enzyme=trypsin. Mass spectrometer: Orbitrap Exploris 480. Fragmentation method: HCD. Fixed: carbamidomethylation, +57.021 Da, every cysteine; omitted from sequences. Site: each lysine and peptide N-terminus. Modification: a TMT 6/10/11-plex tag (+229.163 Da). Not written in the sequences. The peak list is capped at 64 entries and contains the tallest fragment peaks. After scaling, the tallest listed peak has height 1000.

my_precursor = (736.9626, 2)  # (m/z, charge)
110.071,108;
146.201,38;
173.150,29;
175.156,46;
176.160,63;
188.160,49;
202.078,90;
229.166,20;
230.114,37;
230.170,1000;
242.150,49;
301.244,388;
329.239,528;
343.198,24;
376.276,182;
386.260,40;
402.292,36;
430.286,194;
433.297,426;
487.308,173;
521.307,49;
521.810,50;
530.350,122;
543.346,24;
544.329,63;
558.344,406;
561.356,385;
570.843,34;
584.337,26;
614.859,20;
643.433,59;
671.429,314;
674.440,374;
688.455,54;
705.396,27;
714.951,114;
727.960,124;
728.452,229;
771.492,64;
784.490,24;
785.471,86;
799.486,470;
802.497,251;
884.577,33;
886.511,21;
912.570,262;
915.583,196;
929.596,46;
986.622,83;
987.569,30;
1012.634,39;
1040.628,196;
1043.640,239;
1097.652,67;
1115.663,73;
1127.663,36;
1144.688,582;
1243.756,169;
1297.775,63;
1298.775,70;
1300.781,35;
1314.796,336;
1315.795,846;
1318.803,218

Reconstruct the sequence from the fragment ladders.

Precursor (2+) at m/z 736.9626: neutral mass 1471.911 Da.

y series | from C-terminus | start H2O + H+ (19.018):
y1 376.276: +357.258 = K(+229.16)
y2 433.297: +57.021 = G
y3 561.356: +128.059 = Q
y4 674.440: +113.084 = L/I
y5 802.497: +128.057 = Q
y6 915.583: +113.086 = L/I
y7 986.622: +71.039 = A
y8 1043.640: +57.018 = G
y9 1144.688: +101.048 = T
Intact peptide (MH+) less the final y ion: 328.23 = V with the terminal +229.16

Stepping through the b ions from the N-terminus, beginning from a proton (1.007):
b1 329.239: +328.232 = V with the terminal +229.16
b2 430.286: +101.047 = T
b3 487.308: +57.022 = G
b4 558.344: +71.036 = A
b5 671.429: +113.085 = L/I
b6 799.486: +128.057 = Q
b7 912.570: +113.084 = L/I
b8 1040.628: +128.058 = Q
b9 1097.652: +57.024 = G
The last b ion falls 357.26 short of MH+ minus water, which corresponds to K(+229.16)

The peptide in the match is VTGALQLQGK, at 1471.913 Da by calculation. These steps cannot tell L from I.

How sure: 0.99
Annotated peaks:
376.276	y1
433.297	y2
561.356	y3
674.440	y4
802.497	y5
915.583	y6
986.622	y7
1043.640	y8
1144.688	y9
329.239	b1
430.286	b2
487.308	b3
558.344	b4
671.429	b5
799.486	b6
912.570	b7
1040.628	b8
1097.652	b9
543.346	y3-H2O
544.329	y3-NH3
785.471	y5-NH3
1127.663	y9-NH3
301.244	a1
402.292	a2
530.350	a4
643.433	a5
771.492	a6
884.577	a7
1012.634	a8
727.960	prec-H2O²⁺
728.452	prec-NH3²⁺
230.114	internal-TGA
242.150	internal-LQ
343.198	internal-TGAL
230.170	intact tag